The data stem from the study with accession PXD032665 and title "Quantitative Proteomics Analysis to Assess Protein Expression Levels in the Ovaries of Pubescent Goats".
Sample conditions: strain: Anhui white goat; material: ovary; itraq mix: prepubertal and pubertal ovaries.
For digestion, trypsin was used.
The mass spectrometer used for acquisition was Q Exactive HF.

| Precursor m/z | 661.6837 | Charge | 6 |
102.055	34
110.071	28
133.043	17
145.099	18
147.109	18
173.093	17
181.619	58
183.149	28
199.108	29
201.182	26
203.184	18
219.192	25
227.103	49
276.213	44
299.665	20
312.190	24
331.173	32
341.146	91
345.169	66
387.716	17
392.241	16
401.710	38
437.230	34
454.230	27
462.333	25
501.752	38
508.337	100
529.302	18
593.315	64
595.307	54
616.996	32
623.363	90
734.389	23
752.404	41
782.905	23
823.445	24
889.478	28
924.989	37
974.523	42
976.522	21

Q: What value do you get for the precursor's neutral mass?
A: 3964.059 Da, the result of (m/z minus 1.00728) times 6.

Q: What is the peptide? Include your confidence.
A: (itraq8)-SHC(cam)IAEIDK(itraq8)DAVPENLPPLTADFAED(cam)K(itraq8) (prob. 0.90)

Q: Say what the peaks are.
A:
102.055: immonium E
110.071: immonium H
133.043: immonium C(cam)
173.093: internal-TA
199.108: internal-PE-CO
227.103: internal-PE
312.190: y2 2+
341.146: internal-PEN
345.169: b3 2+
392.241: b1
401.710: b4 2+
437.230: b5 2+
454.230: internal-PENL
501.752: b6 2+
529.302: b2
593.315: b10 3+
595.307: internal-PPLTAD
616.996: b11 3+
623.363: y2
734.389: y10 2+
752.404: y3
782.905: y11 2+
823.445: y4
889.478: b10 2+
924.989: b11 2+
974.523: b12 2+

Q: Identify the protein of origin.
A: Albumin (B3VHM9), residues 286 to 312; it is shared, with other genes numbering 1.